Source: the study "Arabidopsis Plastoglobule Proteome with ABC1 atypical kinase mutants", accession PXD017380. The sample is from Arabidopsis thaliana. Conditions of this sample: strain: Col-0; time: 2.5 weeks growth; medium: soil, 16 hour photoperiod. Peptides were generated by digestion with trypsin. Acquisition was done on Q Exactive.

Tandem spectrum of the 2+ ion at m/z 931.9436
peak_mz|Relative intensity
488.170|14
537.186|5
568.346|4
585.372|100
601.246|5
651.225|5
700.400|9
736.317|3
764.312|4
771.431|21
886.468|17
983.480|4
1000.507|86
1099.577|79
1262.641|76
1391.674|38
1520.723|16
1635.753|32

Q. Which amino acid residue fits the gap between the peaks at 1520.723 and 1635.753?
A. The spacing of 115.030 matches aspartate (D), whose residue mass is 115.027.

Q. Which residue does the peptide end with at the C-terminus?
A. Arginine (R).

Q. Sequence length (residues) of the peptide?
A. A total of 16 residues.

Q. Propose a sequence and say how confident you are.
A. INDEEYVNDADPSILR
How sure: high, 99%

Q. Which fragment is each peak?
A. y5 = 585.372, y6 +D = 700.400, y7 +A = 771.431, y8 +D = 886.468, y9 +N = 1000.507, y10 +V = 1099.577, y11 +Y = 1262.641, y12 +E = 1391.674, y13 +E = 1520.723, y14 +D = 1635.753, b5 = 601.246, b6 +Y = 764.312, y5-NH3 = 568.346, y9-NH3 = 983.480, a6 = 736.317, int DEEY = 537.186

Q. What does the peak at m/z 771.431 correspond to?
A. Peak m/z 771.431 -> y7: the last 7 residues (ADPSILR), charge 1+.